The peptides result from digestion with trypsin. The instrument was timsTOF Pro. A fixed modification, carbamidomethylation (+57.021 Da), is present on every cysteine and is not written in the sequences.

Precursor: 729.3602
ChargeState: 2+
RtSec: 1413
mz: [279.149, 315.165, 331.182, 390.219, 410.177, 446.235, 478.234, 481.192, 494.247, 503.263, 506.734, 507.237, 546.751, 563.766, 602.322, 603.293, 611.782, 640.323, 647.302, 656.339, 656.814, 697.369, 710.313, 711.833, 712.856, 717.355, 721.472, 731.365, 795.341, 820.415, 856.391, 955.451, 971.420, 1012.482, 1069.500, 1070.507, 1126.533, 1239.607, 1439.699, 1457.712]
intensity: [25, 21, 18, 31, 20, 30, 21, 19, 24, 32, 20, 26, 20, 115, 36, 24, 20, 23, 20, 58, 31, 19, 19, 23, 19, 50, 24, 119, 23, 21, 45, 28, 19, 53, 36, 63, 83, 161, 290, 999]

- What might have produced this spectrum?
    FAINGHTDNVGNAK (0.99)

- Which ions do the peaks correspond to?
  y6 602.322
y7 717.355
y9 955.451
y9++ 478.234
y10 1012.482
y10++ 506.734
y12 1239.607
b4 446.235
b5 503.263
b6 640.323
b8 856.391
b10 1069.500
b11 1126.533
b11++ 563.766
y3-NH3 315.165
b12-H2O++ 611.782
b13-H2O++ 647.302
prec 1457.712
NGHT internal 410.177
y10++ isotope 507.237

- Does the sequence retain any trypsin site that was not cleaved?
  There are none.

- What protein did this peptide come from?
  Thrombospondin type 3 repeat-containing protein (SAMN05444388_10561, A0A1M5NM96), residues 653 to 666; it is shared, with other genes numbering 1.